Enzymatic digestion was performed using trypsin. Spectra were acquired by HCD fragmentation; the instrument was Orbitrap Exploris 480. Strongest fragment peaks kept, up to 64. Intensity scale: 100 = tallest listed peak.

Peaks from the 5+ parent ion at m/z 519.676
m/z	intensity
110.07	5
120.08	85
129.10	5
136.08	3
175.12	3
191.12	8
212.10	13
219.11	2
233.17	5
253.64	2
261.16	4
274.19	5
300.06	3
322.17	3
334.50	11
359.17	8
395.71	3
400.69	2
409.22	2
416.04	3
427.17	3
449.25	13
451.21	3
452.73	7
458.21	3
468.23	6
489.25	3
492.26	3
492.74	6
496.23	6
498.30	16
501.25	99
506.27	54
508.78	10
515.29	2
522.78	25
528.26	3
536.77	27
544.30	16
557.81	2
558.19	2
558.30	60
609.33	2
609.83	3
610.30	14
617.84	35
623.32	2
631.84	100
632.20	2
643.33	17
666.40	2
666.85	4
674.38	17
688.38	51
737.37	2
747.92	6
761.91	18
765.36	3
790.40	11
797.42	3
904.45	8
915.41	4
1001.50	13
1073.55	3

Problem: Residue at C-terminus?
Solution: Arginine (R)

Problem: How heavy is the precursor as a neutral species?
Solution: It comes to 2593.344 Da, via (m/z − 1.00728) × 5.

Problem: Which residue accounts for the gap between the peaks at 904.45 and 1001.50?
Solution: That is a gap of 97.05, so it matches proline (P) (residue mass 97.05).

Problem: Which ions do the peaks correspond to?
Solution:
175.12 y1
409.22 y3
506.27 y4
253.64 y4^2
643.33 y5
322.17 y5^2
790.40 y6
395.71 y6^2
904.45 y7
452.73 y7^2
1001.50 y8
501.25 y8^2
334.50 y8^3
536.77 y9^2
610.30 y10^2
666.85 y11^2
498.30 b4
449.25 b7^2
522.78 b8^2
558.30 b9^2
631.84 b10^2
688.38 b11^2
761.91 b12^2
797.42 b13^2
489.25 y4-NH3
492.74 y8-NH3^2
528.26 y9-NH3^2
623.32 b10-NH3^2
191.12 int. FA-CO
212.10 int. PN
219.11 int. FA
233.17 int. FL-CO
261.16 int. FL
359.17 int. PNF
496.23 int. PNFH
110.07 imm. H
120.08 imm. F

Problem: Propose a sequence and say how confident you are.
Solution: {"RLLDERNFAFLFAPNFHPSFR": "99%"}

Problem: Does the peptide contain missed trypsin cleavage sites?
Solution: Uncut after R1 and R6; total 2.

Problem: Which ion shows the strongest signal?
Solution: At m/z 631.84 the ion is b10^2, which denotes the first 10 residues (RLLDERNFAF), charge 2+.